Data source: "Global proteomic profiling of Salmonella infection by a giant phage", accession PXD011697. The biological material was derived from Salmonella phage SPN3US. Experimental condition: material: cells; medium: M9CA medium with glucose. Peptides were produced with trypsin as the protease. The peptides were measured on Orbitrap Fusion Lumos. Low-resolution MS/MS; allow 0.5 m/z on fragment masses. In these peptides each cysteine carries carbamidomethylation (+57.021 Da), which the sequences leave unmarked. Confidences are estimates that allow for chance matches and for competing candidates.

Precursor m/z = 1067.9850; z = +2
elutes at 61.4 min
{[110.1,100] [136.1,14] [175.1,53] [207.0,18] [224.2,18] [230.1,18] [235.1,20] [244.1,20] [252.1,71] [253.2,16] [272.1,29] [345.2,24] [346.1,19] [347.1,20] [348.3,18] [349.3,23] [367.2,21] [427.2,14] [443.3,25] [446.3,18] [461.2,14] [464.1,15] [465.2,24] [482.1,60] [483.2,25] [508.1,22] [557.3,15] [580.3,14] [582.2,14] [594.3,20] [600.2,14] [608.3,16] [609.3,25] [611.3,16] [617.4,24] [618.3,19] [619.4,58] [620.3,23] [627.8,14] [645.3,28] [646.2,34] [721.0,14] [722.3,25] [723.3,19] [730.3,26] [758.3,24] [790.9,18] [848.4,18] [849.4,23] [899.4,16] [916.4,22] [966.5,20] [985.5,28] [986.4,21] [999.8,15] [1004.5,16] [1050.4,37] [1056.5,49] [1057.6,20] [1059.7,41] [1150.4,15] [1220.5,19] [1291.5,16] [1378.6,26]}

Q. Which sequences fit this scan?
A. HNDDYLSAYAHNDTMLVR
Certainty: secure, 99%

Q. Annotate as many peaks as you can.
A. 252.1 = b2, 482.1 = b4, 619.4 = y5, 175.1 = y1, 1056.5 = y9, 646.2 = y11++, 645.3 = b5, 985.5 = y8, 730.3 = a6, 483.2 = b4 M+1, 758.3 = b6, 465.2 = b4-NH3, 620.3 = y5 M+1, 916.4 = b8, 986.4 = y8 M+1, 367.2 = b3, 235.1 = b2-NH3, 1057.6 = y9 M+1, 848.4 = y7, 224.2 = a2, 899.4 = b8-NH3, 1150.4 = b10, 464.1 = b4-H2O, 136.1 = immonium Y

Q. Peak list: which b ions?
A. b2, b3, b4, b5, b6, b8 and b10.

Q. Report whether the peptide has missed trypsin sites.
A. None present.

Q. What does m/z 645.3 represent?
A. m/z 645.3 corresponds to b5, i.e. the first 5 residues (HNDDY), charge 1+.